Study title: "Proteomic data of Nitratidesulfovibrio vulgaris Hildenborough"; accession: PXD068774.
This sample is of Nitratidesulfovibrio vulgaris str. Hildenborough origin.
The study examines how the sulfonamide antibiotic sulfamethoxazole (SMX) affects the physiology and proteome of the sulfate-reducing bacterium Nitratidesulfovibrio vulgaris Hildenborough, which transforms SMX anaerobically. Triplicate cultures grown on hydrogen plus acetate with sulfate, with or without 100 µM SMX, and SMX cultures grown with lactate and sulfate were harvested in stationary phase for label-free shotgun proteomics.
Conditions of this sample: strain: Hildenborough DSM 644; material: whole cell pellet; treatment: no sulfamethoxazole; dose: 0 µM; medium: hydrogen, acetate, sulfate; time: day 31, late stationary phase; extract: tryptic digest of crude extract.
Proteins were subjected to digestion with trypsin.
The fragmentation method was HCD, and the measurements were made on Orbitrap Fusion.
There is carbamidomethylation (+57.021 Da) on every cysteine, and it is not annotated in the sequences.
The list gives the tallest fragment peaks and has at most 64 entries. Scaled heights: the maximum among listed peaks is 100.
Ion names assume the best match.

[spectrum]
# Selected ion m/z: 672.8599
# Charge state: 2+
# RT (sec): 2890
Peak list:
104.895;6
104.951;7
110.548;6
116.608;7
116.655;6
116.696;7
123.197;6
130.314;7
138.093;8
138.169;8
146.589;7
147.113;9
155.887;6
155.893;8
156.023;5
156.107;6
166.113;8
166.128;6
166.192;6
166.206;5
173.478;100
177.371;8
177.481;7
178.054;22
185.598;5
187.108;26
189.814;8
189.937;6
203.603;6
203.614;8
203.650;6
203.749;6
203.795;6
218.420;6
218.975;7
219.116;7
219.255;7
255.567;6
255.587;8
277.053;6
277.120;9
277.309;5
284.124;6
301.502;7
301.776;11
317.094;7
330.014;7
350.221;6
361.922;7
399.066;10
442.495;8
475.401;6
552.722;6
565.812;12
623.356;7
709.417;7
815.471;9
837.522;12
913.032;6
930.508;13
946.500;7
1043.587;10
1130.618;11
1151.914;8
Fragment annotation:
ion	m/z
y1	147.113
y7	815.471
y8	930.508
y9	1043.587
y10	1130.618
y10^2	565.812
b3-H2O	284.124
a2	187.108
Candidates:
- DVSLDVDRGQLK | 90%
Modified residues: none
Molecular formula: C56H97N17O21
Calculated monoisotopic mass: 1343.7045 Da
Precursor error: +0.6 ppm
Explained intensity: 16%
Bonds covered: 5 of 11
Organism: Nitratidesulfovibrio vulgaris
Residues whose order the peaks leave open: D1-V2, V6-L11